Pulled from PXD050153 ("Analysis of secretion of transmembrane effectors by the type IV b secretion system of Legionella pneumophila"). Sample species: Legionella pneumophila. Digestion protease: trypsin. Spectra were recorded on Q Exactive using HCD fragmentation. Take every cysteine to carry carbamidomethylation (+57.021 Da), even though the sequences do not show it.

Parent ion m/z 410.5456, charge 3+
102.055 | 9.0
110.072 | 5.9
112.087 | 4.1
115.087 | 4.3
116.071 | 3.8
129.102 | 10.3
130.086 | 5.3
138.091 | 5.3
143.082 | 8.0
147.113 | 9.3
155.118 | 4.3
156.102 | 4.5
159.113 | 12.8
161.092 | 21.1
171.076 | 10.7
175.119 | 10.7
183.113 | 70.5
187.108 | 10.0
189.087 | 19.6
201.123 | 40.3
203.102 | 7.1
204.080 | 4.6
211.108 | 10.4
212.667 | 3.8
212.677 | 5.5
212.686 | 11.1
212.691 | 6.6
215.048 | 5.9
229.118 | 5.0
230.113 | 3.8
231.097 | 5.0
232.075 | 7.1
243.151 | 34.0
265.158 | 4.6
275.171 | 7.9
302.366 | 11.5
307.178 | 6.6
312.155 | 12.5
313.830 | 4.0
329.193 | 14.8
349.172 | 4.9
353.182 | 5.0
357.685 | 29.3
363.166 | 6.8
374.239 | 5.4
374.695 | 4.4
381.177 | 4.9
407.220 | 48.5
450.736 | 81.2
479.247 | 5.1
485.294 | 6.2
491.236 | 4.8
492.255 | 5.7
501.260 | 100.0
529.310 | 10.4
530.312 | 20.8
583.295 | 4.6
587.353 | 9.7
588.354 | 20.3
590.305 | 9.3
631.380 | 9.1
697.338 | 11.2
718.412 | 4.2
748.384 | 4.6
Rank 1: EVTSVNDRPGR
Probability: 99%
Close rivals: none
Modified residues: none
Calculated monoisotopic mass: 1228.6160 Da
Error: -0.8 ppm
Intensity explained: 60%
Cleavages seen: 7 of 10
Source protein: Cell division protein FtsA (ftsA, A0AAN5P865)
Measured neutral mass: 1228.615 Da
Cleavage: one end was not made by the enzyme
Residues the ladder does not order: E1-V2, N6-D7, P9-G10
Peak annotations: 102.06 a1 | 112.09 imm R-NH3 | 159.11 internal SV-CO | 161.09 internal TS-CO | 171.08 internal TS-H2O | 175.12 y1 | 187.11 internal SV | 189.09 internal TS | 201.12 a2 | 211.11 b2-H2O | 229.12 b2 | 243.15 y4 2+ | 312.16 b3-H2O | 329.19 y3 | 349.17 y6-NH3 2+ | 357.69 y6 2+ | 407.22 y7 2+ | 450.74 y8 2+ | 485.29 y4 | 491.24 b9-NH3 2+ | 492.26 y9-H2O 2+ | 501.26 y9 2+ | 583.30 y5-NH3 | 697.34 y6-NH3